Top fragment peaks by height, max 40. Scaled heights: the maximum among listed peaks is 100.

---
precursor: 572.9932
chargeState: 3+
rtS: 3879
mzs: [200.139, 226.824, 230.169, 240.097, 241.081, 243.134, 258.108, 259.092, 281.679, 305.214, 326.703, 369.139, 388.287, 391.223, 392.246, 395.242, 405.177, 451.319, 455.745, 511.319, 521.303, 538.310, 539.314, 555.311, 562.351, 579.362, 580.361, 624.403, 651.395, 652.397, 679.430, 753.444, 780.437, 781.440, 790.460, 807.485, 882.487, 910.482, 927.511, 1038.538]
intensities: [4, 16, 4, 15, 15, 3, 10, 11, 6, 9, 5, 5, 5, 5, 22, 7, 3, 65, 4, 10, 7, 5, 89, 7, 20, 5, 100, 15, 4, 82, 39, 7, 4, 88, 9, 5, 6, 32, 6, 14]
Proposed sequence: (+304.21)-SFIEEQVEK(+304.21)
Assignment confidence: 99%
Close rivals: nothing close
Formula: C65[13C]14H127N13[15N]4O24; Calculated mass: 1715.9591 Da; Matched intensity: 89%; Bonds covered: 8 of 8; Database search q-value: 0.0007; Precursor neutral mass: 1715.958 Da; Residues whose order the peaks leave open: none
Ions assigned:
451.319	y1 +K(+304.21)
580.361	y2 +E
679.430	y3 +V
807.485	y4 +Q
392.246	b1 +(+304.21)-S
539.314	b2 +F
652.397	b3 +I
781.440	b4 +E
910.482	b5 +E
1038.538	b6 +Q
562.351	y2-H2O
281.679	y2-H2O²⁺
790.460	y4-NH3
395.242	y4-H2O²⁺
521.303	b2-H2O
511.319	a2
624.403	a3
753.444	a4
882.487	a5
240.097	int. EQ-H2O
241.081	int. EE-H2O
243.134	int. IE
258.108	int. EQ
259.092	int. EE
305.214	intact tag

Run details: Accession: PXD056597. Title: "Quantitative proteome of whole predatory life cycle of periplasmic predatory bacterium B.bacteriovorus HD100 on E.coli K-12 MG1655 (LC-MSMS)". Biological source: Bdellovibrio bacteriovorus HD100. Sample conditions: strain: HD100 and K-12 MG1655; material: cell pellet; genotype: wild type; medium: Ca/HEPES buffer. Peptides were produced with trypsin as the protease. Measured on Orbitrap Fusion Lumos.